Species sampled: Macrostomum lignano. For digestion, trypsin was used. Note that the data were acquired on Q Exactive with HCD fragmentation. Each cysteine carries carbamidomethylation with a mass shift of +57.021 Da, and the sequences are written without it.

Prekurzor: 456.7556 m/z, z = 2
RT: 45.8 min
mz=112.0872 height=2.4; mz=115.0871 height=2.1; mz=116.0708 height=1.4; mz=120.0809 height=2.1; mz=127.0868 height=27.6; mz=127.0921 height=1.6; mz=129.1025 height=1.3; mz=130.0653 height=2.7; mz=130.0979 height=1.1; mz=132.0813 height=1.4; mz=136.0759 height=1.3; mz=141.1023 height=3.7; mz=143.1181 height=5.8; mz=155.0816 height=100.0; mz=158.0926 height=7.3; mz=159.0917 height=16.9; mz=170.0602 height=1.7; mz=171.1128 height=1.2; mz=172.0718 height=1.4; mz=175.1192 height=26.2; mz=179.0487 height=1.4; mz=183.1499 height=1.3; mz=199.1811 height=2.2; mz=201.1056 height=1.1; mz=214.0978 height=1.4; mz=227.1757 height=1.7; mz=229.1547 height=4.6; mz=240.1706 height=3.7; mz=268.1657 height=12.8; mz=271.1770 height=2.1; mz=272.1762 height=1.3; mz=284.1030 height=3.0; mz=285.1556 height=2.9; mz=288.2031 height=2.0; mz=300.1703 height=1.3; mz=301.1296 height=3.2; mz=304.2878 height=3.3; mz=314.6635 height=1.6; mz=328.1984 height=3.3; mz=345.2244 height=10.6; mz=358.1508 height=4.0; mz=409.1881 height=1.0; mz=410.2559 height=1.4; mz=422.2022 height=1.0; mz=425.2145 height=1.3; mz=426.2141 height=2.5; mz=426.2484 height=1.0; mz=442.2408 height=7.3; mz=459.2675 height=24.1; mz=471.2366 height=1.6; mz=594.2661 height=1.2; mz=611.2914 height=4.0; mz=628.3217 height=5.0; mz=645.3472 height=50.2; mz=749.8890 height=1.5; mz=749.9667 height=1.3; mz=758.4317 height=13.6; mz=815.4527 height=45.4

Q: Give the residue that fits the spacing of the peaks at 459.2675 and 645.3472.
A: Difference 186.0797, in line with tryptophan (W) (residue mass 186.0793).

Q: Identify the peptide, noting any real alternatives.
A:
1. PGIWNGLR	almost certain, 99%

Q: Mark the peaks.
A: 112.09 (R-NH3 immonium); 127.09 (a2); 143.12 (int(GI-CO)); 155.08 (b2); 158.09 (y1-NH3); 159.09 (W immonium); 171.11 (int(GI)); 172.07 (int(NG)); 175.12 (y1); 240.17 (a3); 268.17 (b3); 271.18 (y2-NH3); 272.18 (int(IW-CO)); 285.16 (int(NGL)); 288.20 (y2); 300.17 (int(IW)); 301.13 (int(WN)); 314.66 (y5-NH3^2); 328.20 (y3-NH3); 345.22 (y3); 358.15 (int(WNG)); 442.24 (y4-NH3); 459.27 (y4); 471.24 (int(GIWN)); 628.32 (y5-NH3); 645.35 (y5); 758.43 (y6); 815.45 (y7)

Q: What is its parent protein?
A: Vitellogenin domain-containing protein (A0A1I8JCU4), residues 233 to 240 (other genes whose proteins hold it: 2).